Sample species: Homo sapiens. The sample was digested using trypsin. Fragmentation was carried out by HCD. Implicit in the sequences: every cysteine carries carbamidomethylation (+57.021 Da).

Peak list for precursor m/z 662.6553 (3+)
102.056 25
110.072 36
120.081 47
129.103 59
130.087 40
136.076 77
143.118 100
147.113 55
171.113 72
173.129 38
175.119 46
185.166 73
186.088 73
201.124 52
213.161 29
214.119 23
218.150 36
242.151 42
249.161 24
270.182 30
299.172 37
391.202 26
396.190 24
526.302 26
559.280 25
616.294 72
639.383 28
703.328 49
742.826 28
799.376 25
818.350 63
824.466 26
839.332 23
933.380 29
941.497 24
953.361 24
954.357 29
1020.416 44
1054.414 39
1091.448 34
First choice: LQGVGALGQAASDN(deam)SGPEDAK
Posterior probability: 0.99
Other candidates: -
Mods: deamidation on N14
Chemical formula: C81H132N24O34
Calculated monoisotopic mass: 1984.9338 Da
Error: +5.2 ppm
Measured neutral mass: 1984.944 Da
Peaks accounted for: immonium E 102.056, y_1-18 129.103, y_1-17 130.087, y_1 147.113, y_2-17 201.124, int GVG 214.119, y_2 218.150, b_2 242.151, b_3 299.172, b_6 526.302, y_5 559.280, y_6 616.294, b_7 639.383, y_7 703.328, y_8 818.350, b_9 824.466, y_9 933.380, y_10 1020.416, y_11 1091.448